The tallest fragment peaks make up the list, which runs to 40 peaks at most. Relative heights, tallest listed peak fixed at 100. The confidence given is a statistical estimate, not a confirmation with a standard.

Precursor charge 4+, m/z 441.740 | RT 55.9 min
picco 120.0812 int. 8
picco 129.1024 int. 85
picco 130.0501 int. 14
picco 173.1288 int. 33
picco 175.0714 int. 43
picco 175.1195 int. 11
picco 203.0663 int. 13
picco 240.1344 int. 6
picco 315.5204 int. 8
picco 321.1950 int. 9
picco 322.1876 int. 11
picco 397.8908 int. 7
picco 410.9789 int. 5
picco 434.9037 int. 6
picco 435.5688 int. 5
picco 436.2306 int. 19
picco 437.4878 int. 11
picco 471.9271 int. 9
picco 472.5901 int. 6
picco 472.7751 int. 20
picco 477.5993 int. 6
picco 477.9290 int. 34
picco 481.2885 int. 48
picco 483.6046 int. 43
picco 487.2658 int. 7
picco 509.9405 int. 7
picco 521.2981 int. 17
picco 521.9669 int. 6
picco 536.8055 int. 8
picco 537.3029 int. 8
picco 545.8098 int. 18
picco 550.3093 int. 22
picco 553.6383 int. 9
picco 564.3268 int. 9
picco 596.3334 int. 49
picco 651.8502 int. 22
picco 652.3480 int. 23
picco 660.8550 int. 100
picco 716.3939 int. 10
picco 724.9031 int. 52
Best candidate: DSIKETEQRIKNFR, probability 0.99
PTMs: none | Monoisotopic mass: 1762.9326 Da | Share of listed intensity explained: 70% | Bonds covered: 11 of 13 | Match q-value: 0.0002 | From protein: Uncharacterized protein LOC113500639 (LOC113500639, A0A7E5W9H9) | Protein positions: 216-229 | Organism: Trichoplusia ni | Precursor neutral mass: 1762.931 Da
Fragment matches:
120.0812 imm(F)
175.0714 a2
175.1195 y1
203.0663 b2
321.1950 y7^3+
322.1876 y2
397.8908 y9^3+
436.2306 y3
437.4878 prec-NH3^4+
472.7751 y7-NH3^2+
481.2885 y7^2+
483.6046 y11^3+
521.2981 y12^3+
536.8055 y8-H2O^2+
537.3029 y8-H2O^2+ isotope
545.8098 y8^2+
550.3093 y13^3+
564.3268 y4
596.3334 y9^2+
651.8502 y10-H2O^2+
652.3480 y10-NH3^2+
660.8550 y10^2+
716.3939 y11-NH3^2+
724.9031 y11^2+

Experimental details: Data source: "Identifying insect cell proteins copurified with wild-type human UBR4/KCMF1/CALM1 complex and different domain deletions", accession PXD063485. Sampled organism(s): Trichoplusia ni. The sample: strain: High Five cells; material: purified recombinant human UBR4/KCMF1/CALM1 complex with copurified insect proteins; extract: HisTrap affinity and size-exclusion purification. Protein cleavage by Asp-N. Instrument = Orbitrap Exploris 480; fragmentation = HCD.